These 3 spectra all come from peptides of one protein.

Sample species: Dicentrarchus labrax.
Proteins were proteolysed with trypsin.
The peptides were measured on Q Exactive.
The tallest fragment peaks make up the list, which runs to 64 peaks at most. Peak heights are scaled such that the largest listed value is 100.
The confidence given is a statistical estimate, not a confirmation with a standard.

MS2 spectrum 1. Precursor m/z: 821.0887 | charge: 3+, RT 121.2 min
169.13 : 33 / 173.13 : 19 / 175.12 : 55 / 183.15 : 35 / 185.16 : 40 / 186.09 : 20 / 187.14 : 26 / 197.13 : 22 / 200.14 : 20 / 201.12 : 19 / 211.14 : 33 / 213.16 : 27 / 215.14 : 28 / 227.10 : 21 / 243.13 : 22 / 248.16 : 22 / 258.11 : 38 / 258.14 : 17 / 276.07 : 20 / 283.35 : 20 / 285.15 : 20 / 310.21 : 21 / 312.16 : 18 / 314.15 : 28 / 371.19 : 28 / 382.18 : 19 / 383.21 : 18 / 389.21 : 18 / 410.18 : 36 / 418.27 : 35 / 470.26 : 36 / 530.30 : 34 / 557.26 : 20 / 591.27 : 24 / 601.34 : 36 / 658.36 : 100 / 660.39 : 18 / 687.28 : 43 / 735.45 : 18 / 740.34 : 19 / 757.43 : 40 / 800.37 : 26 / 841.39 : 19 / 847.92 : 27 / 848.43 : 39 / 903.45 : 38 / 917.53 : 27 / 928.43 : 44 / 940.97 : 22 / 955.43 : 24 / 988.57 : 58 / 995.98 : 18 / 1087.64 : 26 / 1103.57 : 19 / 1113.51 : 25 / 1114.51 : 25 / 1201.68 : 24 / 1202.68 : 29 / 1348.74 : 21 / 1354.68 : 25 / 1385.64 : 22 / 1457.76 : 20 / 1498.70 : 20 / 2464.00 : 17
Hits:
- SNAHYNLQNAFNVAEKELGLTK (99%)
Fragment matches:
y4-NH3^2+ 201.12
y2 248.16
internal NVA 285.15
internal QNA 314.15
a4 382.18
b4 410.18
y4 418.27
b10^2+ 557.26
y11^2+ 601.34
y6 660.39
b6 687.28
b7 800.37
y8 917.53
b8 928.43
y9 988.57
y10 1087.64
b10 1113.51
b10 M+1 1114.51
y11 1201.68
y11 M+1 1202.68
y12 1348.74

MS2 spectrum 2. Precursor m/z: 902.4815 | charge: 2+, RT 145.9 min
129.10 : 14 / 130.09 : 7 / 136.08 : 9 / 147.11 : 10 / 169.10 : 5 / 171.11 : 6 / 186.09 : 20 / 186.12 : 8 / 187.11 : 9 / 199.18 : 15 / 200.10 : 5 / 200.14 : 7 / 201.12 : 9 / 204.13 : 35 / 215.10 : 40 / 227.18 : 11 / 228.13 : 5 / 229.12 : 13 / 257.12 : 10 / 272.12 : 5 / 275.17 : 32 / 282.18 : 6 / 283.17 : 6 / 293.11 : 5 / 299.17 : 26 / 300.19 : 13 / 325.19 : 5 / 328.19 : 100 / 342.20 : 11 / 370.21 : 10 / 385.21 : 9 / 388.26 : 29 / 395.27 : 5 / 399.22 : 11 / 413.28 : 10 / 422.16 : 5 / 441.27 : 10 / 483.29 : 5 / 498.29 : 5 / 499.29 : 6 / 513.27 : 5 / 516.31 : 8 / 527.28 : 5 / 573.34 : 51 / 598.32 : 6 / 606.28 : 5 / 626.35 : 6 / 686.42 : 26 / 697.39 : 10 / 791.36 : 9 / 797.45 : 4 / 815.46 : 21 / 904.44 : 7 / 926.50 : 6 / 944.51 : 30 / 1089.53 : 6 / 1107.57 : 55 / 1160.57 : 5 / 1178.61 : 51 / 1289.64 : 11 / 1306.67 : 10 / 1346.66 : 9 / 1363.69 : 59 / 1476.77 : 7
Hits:
- VDLLGQAYEELGQLAGK (99%)
Fragment matches:
y1-H2O 129.10
y1-NH3 130.09
imm. Y 136.08
y1 147.11
internal LG 171.11
internal GQ 186.09
y2-H2O 186.12
a2 187.11
internal LL-CO 199.18
internal QA 200.10
internal DL-CO 201.12
y2 204.13
b2 215.10
internal LL 227.18
internal DL 229.12
internal GQA 257.12
y3 275.17
internal YE 293.11
internal LGQ 299.17
a3 300.19
b3 328.19
internal DLL 342.20
internal LGQA 370.21
y4 388.26
internal DLLG 399.22
a4 413.28
internal YEE 422.16
b4 441.27
b5 498.29
y5-NH3 499.29
y5 516.31
y6 573.34
b6 626.35
y7 686.42
b7 697.39
y8-H2O 797.45
y8 815.46
y9-H2O 926.50
y9 944.51
y10 1107.57
y11 1178.61
y12-NH3 1289.64
y12 1306.67
y13-NH3 1346.66
y13 1363.69
y14 1476.77

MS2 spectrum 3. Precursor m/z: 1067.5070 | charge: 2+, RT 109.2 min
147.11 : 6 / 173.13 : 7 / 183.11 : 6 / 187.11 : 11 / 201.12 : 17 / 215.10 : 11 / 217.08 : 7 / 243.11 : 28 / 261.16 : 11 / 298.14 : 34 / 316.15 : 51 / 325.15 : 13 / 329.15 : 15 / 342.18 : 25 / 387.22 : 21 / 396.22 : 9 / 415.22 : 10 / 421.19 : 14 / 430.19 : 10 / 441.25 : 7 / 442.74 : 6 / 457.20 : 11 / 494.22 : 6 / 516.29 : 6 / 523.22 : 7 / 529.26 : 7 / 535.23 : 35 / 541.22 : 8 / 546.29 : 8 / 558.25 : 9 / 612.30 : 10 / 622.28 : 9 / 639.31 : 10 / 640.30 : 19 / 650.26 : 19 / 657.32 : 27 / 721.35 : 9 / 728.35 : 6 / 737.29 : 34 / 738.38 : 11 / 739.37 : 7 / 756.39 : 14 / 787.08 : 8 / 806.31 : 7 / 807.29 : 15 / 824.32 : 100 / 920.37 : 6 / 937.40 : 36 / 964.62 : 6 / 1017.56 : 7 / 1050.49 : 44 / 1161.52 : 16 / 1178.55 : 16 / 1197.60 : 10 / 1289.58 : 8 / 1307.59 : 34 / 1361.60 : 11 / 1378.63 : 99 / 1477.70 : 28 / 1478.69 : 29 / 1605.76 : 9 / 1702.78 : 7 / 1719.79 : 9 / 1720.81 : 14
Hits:
- VTDVNQVAEQLLSSDNC[+57.0215]NK (99%)
Fragment matches:
y1 147.11
a2 173.13
b2-H2O 183.11
internal DV-CO 187.11
b2 201.12
internal DV 215.10
internal TD 217.08
internal NQ 243.11
y2 261.16
b3-H2O 298.14
b3 316.15
internal DVN 329.15
internal VNQ 342.18
a4 387.22
b4 415.22
y3 421.19
internal TDVN 430.19
internal VNQV 441.25
internal DVNQ 457.20
b5 529.26
y4 535.23
b6-H2O 639.31
b6-NH3 640.30
y5 650.26
b6 657.32
y6 737.29
b7-H2O 738.38
b7-NH3 739.37
b7 756.39
y7-H2O 806.31
y7-NH3 807.29
y7 824.32
y8-NH3 920.37
y8 937.40
y9 1050.49
y10-NH3 1161.52
y10 1178.55
b11 1197.60
y11-H2O 1289.58
y11 1307.59
y12-NH3 1361.60
y12 1378.63
y13 1477.70
y13 M+1 1478.69
y14 1605.76
y15-NH3 1702.78
y15 1719.79

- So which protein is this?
  Spectrin beta chain (sptbn2, A0A8C4DBY1).